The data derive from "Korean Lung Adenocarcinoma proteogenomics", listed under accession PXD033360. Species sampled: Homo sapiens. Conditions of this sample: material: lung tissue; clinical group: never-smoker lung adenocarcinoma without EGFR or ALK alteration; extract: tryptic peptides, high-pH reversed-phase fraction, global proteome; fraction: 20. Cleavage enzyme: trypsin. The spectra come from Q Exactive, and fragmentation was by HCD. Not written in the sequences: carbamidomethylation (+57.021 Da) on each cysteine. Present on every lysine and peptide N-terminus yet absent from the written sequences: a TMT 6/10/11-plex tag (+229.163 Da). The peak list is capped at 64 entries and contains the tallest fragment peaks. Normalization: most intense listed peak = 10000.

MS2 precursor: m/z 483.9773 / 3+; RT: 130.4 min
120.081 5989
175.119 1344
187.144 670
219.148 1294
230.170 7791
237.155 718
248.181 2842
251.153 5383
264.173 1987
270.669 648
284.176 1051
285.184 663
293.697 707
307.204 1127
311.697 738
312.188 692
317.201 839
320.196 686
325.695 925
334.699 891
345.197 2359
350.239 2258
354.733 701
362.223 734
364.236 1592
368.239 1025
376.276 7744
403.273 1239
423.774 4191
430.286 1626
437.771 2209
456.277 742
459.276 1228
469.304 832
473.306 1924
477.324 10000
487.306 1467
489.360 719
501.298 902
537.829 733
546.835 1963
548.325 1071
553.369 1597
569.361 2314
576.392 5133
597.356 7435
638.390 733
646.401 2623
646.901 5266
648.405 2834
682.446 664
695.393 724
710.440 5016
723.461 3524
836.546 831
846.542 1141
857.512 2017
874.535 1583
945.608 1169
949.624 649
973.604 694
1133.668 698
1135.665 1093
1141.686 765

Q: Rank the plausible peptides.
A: DRIIFVTK (confidence 99%)

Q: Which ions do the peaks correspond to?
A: 120.081: imm. F, 230.170: cleaved tag, 251.153: b2^2+, 317.201: a1, 345.197: b1, 364.236: b4^2+, 376.276: y1, 437.771: b5^2+, 473.306: a2, 477.324: y2, 487.306: b6^2+, 501.298: b2, 537.829: b7^2+, 553.369: y7^2+, 576.392: y3, 597.356: b3-17, 710.440: b4-17, 723.461: y4, 836.546: y5, 846.542: a5, 857.512: b5-17, 874.535: b5, 945.608: a6, 949.624: y6, 973.604: b6

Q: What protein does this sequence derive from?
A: Mitochondrial intermembrane space import and assembly protein 40 (CHCHD4, Q8N4Q1), residues 10 to 17.

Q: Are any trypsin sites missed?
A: 1, C-terminal to R2.

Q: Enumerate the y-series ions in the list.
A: y1, y2, y3, y4, y5, y6 and y7.

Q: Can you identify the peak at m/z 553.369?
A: The signal at m/z 553.369 is annotated y7^2+: the last 7 residues (RIIFVTK), charge 2+.